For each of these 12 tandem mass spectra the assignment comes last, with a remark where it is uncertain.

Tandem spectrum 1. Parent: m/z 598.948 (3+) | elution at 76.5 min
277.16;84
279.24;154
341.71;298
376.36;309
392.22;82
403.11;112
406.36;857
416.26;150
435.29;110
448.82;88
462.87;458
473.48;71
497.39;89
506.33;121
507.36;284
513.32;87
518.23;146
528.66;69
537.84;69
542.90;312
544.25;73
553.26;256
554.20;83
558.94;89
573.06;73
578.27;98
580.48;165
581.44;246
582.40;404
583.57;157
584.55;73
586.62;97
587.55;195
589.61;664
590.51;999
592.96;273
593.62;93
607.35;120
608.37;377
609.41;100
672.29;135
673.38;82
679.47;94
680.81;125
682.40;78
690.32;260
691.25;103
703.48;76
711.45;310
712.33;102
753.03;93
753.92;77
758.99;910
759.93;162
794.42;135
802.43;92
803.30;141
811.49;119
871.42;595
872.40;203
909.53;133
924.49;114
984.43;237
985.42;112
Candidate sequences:
  [TMT6plex]-ADHEELC[Carbamidomethyl]EFRPY (prob. 99%)
Protein match: E3 ubiquitin-protein ligase SIAH1 (SIAH1, Q8IUQ4)
Organism: Homo sapiens
Fragment annotation:
277.16 → b3++
279.24 → y2
341.71 → b4++
406.36 → b5++
416.26 → b2
435.29 → y3
462.87 → b6++
542.90 → b7++
553.26 → b3
554.20 → b3 isotope
582.40 → y4
583.57 → y4 isotope
607.35 → b8++
680.81 → b9++
682.40 → b4
690.32 → y10++
711.45 → y5
712.33 → y5 isotope
758.99 → b10++
811.49 → b5
871.42 → y6
872.40 → y6 isotope
924.49 → b6
984.43 → y7
985.42 → y7 isotope

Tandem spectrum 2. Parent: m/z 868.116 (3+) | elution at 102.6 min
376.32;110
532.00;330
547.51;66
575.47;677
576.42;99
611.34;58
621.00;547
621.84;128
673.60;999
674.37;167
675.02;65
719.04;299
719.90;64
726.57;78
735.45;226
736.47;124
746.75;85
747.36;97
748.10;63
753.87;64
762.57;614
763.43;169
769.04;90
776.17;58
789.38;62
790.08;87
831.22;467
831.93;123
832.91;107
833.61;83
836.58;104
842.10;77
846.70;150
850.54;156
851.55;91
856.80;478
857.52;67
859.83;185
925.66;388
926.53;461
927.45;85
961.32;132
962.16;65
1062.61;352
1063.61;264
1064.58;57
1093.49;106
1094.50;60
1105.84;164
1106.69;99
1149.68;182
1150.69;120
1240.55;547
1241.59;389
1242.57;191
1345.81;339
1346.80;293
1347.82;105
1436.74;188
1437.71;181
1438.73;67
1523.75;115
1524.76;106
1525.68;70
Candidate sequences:
  [TMT6plex]-ESM[Oxidation]C[Carbamidomethyl]STPAFPVSPETPYVK[TMT6plex] at M+1 (prob. 40%)
Fragment annotation:
376.32 → y1
532.00 → y7++
575.47 → y8++
673.60 → y10++
735.45 → y4
736.47 → y4 isotope
747.36 → y11++
831.22 → y13++
836.58 → y5
1062.61 → y7
1063.61 → y7 isotope
1149.68 → y8
1150.69 → y8 isotope
1345.81 → y10
1346.80 → y10 isotope

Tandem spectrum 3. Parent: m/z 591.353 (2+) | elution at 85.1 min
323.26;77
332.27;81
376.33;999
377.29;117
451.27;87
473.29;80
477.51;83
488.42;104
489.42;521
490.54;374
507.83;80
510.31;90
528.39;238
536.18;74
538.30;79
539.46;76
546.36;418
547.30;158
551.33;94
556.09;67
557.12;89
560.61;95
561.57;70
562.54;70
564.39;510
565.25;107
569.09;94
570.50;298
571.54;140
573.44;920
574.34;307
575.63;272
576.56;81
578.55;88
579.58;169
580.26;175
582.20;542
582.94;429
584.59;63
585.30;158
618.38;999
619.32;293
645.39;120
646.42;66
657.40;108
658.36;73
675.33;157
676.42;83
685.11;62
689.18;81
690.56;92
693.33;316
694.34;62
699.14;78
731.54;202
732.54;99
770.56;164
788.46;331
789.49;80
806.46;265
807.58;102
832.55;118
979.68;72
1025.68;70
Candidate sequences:
  TTFTIEIK[TMT6plex] (prob. 99%)
Protein match: Smoothelin (SMTN, P53814)
Organism: Homo sapiens
Fragment annotation:
332.27 → b3-H2O
376.33 → y1
377.29 → y1 isotope
451.27 → b4
489.42 → y2
546.36 → b5-H2O
547.30 → b5-H2O isotope
564.39 → b5
565.25 → b5 isotope
582.20 → parent-H2O++
618.38 → y3
619.32 → y3 isotope
675.33 → b6-H2O
676.42 → b6-H2O isotope
693.33 → b6
694.34 → b6 isotope
731.54 → y4
732.54 → y4 isotope
788.46 → b7-H2O
806.46 → b7
807.58 → b7 isotope
832.55 → y5
979.68 → y6

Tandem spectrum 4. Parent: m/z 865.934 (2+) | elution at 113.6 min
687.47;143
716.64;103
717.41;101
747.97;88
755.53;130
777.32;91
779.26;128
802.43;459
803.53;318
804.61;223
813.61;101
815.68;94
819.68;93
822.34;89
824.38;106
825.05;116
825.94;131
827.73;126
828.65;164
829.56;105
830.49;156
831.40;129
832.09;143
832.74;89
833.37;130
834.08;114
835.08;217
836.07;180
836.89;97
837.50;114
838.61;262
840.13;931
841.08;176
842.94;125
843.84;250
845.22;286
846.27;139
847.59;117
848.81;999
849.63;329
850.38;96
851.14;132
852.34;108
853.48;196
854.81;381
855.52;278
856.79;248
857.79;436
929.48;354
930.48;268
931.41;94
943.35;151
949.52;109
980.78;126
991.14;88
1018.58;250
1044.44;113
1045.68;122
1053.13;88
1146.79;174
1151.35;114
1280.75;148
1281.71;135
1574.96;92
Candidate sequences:
  [TMT6plex]-SIQEDFMAELYR (prob. 65%)
Fragment annotation:
687.47 → b4
802.43 → b5
857.79 → parent-NH3++
929.48 → y7
930.48 → y7 isotope
949.52 → b6
1044.44 → y8
1280.75 → b9
1281.71 → b9 isotope

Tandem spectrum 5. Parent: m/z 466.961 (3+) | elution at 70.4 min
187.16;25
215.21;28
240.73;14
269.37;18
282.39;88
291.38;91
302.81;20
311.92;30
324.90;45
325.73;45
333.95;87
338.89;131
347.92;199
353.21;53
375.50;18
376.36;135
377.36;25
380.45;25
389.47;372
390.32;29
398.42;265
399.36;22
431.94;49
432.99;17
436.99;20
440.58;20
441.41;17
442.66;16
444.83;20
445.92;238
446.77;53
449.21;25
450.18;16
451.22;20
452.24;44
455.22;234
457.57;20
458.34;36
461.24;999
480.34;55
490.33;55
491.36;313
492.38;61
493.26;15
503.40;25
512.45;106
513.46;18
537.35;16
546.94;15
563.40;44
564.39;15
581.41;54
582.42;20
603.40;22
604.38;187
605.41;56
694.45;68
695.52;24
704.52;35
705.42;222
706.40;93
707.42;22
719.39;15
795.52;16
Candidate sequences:
  [TMT6plex]-LHTLTLN[Deamidated]K[TMT6plex] (prob. 90%)
Protein match: Leucine-rich melanocyte differentiation-associated protein (LRMDA, Q9H2I8)
Organism: Homo sapiens
Fragment annotation:
282.39 → b3-H2O++
291.38 → b3++
338.89 → b4-H2O++
347.92 → b4++
376.36 → y1
377.36 → y1 isotope
389.47 → b5-H2O++
398.42 → b5++
445.92 → b6-H2O++
455.22 → b6++
461.24 → parent-H2O+++
480.34 → b2
491.36 → y2
492.38 → y2 isotope
512.45 → b7++
563.40 → b3-H2O
564.39 → b3-H2O isotope
581.41 → b3
582.42 → b3 isotope
604.38 → y3
605.41 → y3 isotope
694.45 → b4
695.52 → b4 isotope
705.42 → y4
706.40 → y4 isotope
795.52 → b5

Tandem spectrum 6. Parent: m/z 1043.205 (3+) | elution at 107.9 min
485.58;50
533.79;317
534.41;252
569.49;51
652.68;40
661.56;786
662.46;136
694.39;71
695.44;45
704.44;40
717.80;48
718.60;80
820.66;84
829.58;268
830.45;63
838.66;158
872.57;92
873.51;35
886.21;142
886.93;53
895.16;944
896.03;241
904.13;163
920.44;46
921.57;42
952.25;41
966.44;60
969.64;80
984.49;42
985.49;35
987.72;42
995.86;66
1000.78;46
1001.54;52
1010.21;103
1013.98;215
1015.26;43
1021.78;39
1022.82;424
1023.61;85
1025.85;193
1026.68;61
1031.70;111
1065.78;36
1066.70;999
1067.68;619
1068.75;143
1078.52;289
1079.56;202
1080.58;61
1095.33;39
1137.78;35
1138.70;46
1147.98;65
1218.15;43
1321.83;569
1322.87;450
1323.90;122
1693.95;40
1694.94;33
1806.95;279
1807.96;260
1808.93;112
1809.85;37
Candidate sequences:
  [TMT6plex]-WDYPEGTPN[Deamidated]GGSTTLPSAPPPASAGLK[TMT6plex] (prob. 80%)
Fragment annotation:
485.58 → y8++
533.79 → y9++
569.49 → y10++
661.56 → y12++
694.39 → b3
704.44 → y5
838.66 → b14-H2O++
872.57 → y7
873.51 → y7 isotope
895.16 → b15-H2O++
904.13 → b15++
920.44 → b5
969.64 → y8
1022.82 → b18-H2O++
1025.85 → y20++
1031.70 → b18++
1066.70 → y9
1067.68 → y9 isotope
1078.52 → b7
1079.56 → b7 isotope
1137.78 → y10
1321.83 → y12
1322.87 → y12 isotope
1693.95 → b14
1694.94 → b14 isotope
1806.95 → b15
1807.96 → b15 isotope

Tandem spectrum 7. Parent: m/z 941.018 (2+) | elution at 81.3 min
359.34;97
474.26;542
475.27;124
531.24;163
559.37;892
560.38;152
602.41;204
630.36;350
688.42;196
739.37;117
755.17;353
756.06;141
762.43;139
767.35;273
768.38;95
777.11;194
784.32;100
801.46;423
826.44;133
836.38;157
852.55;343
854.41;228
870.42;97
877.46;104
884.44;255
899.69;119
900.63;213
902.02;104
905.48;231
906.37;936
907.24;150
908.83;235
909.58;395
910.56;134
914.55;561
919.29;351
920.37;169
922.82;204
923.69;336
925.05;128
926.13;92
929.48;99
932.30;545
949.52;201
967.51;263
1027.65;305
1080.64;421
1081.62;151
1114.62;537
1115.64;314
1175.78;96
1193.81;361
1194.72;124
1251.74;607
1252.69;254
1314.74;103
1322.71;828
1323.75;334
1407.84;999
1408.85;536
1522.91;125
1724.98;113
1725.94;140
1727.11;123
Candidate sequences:
  [TMT6plex]-EN[Deamidated]GVHSLIIEPVTSR (prob. 99%)
Protein match: Palladin (PALLD, Q8WX93)
Organism: Homo sapiens
Fragment annotation:
359.34 → b1
474.26 → b2
475.27 → b2 isotope
531.24 → b3
559.37 → y5
560.38 → y5 isotope
602.41 → a4
630.36 → b4
688.42 → y6
739.37 → a5
767.35 → b5
768.38 → b5 isotope
801.46 → y7
826.44 → a6
836.38 → b6-H2O
854.41 → b6
914.55 → y8
932.30 → parent-H2O++
949.52 → b7-H2O
967.51 → b7
1027.65 → y9
1080.64 → b8
1081.62 → b8 isotope
1114.62 → y10
1115.64 → y10 isotope
1175.78 → b9-H2O
1193.81 → b9
1194.72 → b9 isotope
1251.74 → y11
1252.69 → y11 isotope
1322.71 → b10
1323.75 → b10 isotope
1407.84 → y13
1408.85 → y13 isotope
1522.91 → y14

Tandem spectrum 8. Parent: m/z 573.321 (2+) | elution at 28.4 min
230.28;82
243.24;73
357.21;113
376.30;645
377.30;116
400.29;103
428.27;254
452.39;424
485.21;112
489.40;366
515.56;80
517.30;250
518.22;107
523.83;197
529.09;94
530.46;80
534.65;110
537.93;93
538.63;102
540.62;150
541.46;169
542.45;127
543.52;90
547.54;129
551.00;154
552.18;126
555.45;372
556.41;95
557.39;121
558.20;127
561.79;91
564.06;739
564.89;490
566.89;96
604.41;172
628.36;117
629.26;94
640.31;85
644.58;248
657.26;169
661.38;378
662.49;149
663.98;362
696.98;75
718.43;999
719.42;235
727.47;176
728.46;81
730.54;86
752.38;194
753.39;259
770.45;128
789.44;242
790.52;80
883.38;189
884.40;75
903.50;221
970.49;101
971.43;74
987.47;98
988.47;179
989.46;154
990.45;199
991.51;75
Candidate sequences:
  LENAGGDLK[TMT6plex] (prob. 99%)
Protein match: GMP synthase [glutamine-hydrolyzing] (GMPS, P49915)
Organism: Homo sapiens
Fragment annotation:
243.24 → b2
357.21 → b3
376.30 → y1
377.30 → y1 isotope
428.27 → b4
452.39 → y7++
485.21 → b5
489.40 → y2
564.06 → parent-H2O++
604.41 → y3
657.26 → b7
661.38 → y4
662.49 → y4 isotope
718.43 → y5
719.42 → y5 isotope
752.38 → b8-H2O
753.39 → b8-NH3
770.45 → b8
789.44 → y6
790.52 → y6 isotope
903.50 → y7

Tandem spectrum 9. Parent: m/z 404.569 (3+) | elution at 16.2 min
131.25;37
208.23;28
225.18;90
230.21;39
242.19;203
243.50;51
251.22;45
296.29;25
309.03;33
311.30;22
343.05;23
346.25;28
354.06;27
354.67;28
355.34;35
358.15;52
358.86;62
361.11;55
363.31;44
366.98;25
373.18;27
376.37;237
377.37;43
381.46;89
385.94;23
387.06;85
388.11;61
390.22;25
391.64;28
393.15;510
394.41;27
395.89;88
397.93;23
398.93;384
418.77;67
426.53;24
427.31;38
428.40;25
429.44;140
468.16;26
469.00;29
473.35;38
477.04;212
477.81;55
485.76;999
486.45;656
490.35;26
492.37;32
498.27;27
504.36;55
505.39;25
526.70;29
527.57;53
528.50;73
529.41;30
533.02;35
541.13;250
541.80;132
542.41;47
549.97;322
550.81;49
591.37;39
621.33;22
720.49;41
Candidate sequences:
  LQLHESQK[TMT6plex] (prob. 99%)
Protein match: Src substrate cortactin (CTTN, Q14247)
Organism: Homo sapiens
Fragment annotation:
225.18 → b2-NH3
242.19 → b2
355.34 → b3
376.37 → y1
377.37 → y1 isotope
398.93 → parent-H2O+++
429.44 → y5++
477.04 → y6-H2O++
485.76 → y6++
492.37 → b4
504.36 → y2
505.39 → y2 isotope
549.97 → y7++
591.37 → y3
621.33 → b5
720.49 → y4

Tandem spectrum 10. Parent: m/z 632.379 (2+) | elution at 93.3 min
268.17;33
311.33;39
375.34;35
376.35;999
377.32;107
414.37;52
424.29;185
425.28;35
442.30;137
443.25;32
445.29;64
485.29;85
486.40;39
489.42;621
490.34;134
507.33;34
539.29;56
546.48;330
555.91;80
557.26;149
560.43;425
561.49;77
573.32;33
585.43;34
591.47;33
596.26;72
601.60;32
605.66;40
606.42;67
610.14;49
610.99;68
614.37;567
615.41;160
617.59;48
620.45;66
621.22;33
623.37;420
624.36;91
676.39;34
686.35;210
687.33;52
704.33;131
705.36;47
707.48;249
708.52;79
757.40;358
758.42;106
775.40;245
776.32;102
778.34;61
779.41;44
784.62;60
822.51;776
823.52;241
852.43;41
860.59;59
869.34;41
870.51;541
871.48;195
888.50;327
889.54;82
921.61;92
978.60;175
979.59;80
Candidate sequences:
  ATIGVDFALK[TMT6plex] (prob. 99%)
Fragment annotation:
268.17 → b3-H2O
376.35 → y1
377.32 → y1 isotope
424.29 → b5-H2O
425.28 → b5-H2O isotope
442.30 → b5
443.25 → b5 isotope
489.42 → y2
490.34 → y2 isotope
539.29 → b6-H2O
546.48 → y8++
557.26 → b6
560.43 → y3
561.49 → y3 isotope
623.37 → parent-H2O++
676.39 → a7
686.35 → b7-H2O
687.33 → b7-H2O isotope
704.33 → b7
705.36 → b7 isotope
707.48 → y4
708.52 → y4 isotope
757.40 → b8-H2O
758.42 → b8-H2O isotope
775.40 → b8
776.32 → b8 isotope
822.51 → y5
823.52 → y5 isotope
870.51 → b9-H2O
871.48 → b9-H2O isotope
888.50 → b9
889.54 → b9 isotope
921.61 → y6
978.60 → y7
979.59 → y7 isotope

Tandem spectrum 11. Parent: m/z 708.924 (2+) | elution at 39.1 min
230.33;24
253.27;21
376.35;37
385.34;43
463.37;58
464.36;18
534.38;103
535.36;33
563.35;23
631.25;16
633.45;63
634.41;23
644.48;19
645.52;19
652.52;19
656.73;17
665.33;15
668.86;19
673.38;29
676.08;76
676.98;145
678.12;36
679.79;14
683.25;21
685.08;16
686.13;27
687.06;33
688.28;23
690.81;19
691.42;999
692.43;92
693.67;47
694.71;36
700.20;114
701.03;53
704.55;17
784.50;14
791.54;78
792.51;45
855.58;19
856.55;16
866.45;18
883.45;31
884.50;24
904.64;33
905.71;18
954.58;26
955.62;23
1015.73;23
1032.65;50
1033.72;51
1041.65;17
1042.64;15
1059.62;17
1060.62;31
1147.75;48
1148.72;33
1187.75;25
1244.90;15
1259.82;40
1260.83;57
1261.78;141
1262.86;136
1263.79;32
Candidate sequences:
  IRDQLSAVASK[TMT6plex] (prob. 99%)
Protein match: COMM domain-containing protein 9 (COMMD9, Q9P000)
Organism: Homo sapiens
Fragment annotation:
253.27 → b2-NH3
376.35 → y1
385.34 → b3
463.37 → y2
464.36 → y2 isotope
534.38 → y3
535.36 → y3 isotope
633.45 → y4
634.41 → y4 isotope
700.20 → parent-H2O++
784.50 → b7
791.54 → y6
792.51 → y6 isotope
883.45 → b8
904.64 → y7
905.71 → y7 isotope
954.58 → b9
1015.73 → y8-NH3
1032.65 → y8
1041.65 → b10
1147.75 → y9
1148.72 → y9 isotope

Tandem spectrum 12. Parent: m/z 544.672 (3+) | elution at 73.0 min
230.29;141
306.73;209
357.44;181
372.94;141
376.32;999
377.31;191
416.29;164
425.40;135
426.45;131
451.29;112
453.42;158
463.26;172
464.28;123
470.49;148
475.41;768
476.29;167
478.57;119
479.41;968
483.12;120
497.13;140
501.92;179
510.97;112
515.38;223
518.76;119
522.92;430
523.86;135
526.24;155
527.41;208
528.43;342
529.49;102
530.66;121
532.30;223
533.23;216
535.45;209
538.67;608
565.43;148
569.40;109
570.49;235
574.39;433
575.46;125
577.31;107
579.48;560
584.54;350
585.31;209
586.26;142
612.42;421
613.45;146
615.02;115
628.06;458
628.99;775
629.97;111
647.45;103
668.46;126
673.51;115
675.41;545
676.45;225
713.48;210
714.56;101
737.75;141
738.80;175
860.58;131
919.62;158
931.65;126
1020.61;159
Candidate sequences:
  K[TMT6plex]GLFPFTHVK[TMT6plex] (prob. 85%)
  [TMT6plex]-KGLFPFTHVK[TMT6plex] (prob. 5%)
Protein match: Crk-like protein (CRKL, P46109)
Organism: Homo sapiens
Fragment annotation under the best match:
306.73 → y3++
357.44 → y4++
376.32 → y1
377.31 → y1 isotope
475.41 → y2
476.29 → y2 isotope
479.41 → y6++
510.97 → b7++
528.43 → b3
529.49 → b3 isotope
538.67 → parent-H2O+++
570.49 → b8-H2O++
579.48 → b8++
612.42 → y3
613.45 → y3 isotope
628.99 → b9++
647.45 → a4
675.41 → b4
676.45 → b4 isotope
713.48 → y4
714.56 → y4 isotope
860.58 → y5
919.62 → b6
1020.61 → b7

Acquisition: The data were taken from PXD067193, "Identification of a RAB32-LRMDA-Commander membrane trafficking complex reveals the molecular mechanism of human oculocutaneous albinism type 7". The sample was sourced from Homo sapiens. Recorded for this sample: material: GFP-trap pulldown from cultured cells; treatment: GFP-trap pull-down; method: TMT 10plex, high-pH fractionated, SPS-MS3, Proteome Discoverer result file. The proteins had been digested by trypsin. Fragmentation by CID. Expect fragment mass errors of up to 0.5 m/z.